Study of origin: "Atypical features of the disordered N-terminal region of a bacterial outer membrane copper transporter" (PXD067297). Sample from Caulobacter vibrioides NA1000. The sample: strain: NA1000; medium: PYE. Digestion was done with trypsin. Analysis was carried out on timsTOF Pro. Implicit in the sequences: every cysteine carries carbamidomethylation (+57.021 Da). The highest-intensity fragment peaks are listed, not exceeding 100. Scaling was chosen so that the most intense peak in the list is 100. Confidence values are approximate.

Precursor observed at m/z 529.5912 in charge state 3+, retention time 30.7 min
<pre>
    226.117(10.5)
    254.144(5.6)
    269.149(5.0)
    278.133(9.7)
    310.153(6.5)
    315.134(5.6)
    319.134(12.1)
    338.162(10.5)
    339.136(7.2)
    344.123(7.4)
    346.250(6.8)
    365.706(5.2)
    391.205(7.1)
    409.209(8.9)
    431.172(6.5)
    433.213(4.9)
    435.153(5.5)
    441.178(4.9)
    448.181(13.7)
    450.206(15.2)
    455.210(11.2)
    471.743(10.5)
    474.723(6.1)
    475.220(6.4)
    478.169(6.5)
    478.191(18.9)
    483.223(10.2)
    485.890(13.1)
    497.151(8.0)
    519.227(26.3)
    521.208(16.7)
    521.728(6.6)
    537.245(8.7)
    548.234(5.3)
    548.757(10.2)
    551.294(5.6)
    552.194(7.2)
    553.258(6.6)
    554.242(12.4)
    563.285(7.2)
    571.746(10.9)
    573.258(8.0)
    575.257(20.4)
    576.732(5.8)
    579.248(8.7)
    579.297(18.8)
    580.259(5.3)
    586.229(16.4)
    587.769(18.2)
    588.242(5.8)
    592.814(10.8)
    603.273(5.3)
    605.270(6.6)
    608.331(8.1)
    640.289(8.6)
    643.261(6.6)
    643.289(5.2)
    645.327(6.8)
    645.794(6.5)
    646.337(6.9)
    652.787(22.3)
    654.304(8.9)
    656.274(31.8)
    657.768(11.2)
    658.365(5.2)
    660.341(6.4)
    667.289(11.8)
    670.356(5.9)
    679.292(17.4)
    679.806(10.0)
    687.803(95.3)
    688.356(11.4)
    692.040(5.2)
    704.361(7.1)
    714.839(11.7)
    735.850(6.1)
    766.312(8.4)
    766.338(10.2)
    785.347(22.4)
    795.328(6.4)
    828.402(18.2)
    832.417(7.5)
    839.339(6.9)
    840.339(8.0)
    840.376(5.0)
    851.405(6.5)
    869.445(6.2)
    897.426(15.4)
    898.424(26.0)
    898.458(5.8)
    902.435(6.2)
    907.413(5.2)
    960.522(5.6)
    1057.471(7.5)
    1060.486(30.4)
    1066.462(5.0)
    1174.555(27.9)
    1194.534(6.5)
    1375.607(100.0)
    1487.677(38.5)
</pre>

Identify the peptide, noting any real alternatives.
VLAENYLQHAEHY - 99%

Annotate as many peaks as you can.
{"y2": 319.134, "y3": 448.181, "internal-AENY": 478.191, "y4": 519.227, "y9-NH3^2": 579.248, "y9^2": 587.769, "y10-H2O^2": 643.289, "y5": 656.274, "y11-NH3^2": 679.292, "y11^2": 687.803, "y12-NH3^2": 735.850, "y6-H2O": 766.338, "y7": 897.426, "y8": 1060.486, "y12": 1487.677}

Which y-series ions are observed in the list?
y2, y3, y4, y5, y7, y8, y9, y11 and y12.

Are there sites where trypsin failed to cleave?
Count: 0.

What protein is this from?
DUF4167 domain-containing protein (CCNA_00920, A0A0H3C6N5), residues 67 to 79.

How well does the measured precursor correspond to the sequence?
Calc. m/z 529.5914, error -0.5 ppm.